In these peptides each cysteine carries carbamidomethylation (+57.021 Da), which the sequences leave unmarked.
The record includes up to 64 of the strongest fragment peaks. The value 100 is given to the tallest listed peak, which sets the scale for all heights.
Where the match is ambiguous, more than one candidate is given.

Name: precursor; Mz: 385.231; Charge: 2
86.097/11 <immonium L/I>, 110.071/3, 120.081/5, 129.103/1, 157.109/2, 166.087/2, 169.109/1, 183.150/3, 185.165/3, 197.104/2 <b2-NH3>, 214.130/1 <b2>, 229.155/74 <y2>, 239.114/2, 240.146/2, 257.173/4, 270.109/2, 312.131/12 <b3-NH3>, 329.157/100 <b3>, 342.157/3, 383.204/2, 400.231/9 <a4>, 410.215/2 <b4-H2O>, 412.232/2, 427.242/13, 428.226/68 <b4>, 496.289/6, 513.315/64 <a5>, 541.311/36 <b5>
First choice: RGDVLPL
Confidence in the match: 90%
Next best: none close
Monoisotopic mass: 768.4494 Da | Bond coverage: 4 of 6 | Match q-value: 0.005 | Neutral mass: 768.447 Da | Residues whose order the peaks leave open: R1-G2, P6-L7

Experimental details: Sampled organism(s): Caenorhabditis elegans. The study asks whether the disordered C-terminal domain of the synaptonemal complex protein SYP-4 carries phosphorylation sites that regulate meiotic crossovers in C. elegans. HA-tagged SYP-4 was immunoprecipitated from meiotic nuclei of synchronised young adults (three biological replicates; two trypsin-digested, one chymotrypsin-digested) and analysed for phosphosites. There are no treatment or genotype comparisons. Sample conditions: strain: syp-4::ha(ie29); gfp::cosa-1(meIs8); genotype: HA-tagged SYP-4, GFP-tagged COSA-1; material: meiotic nuclei from germline; time: young adult (48 hours after L1); medium: peptone-enriched nematode growth medium with E. coli OP50; treatment: bait: anti-HA antibody (SYP-4::HA); extract: anti-HA immunoprecipitation, in-gel digestion. The sample was digested using chymotrypsin.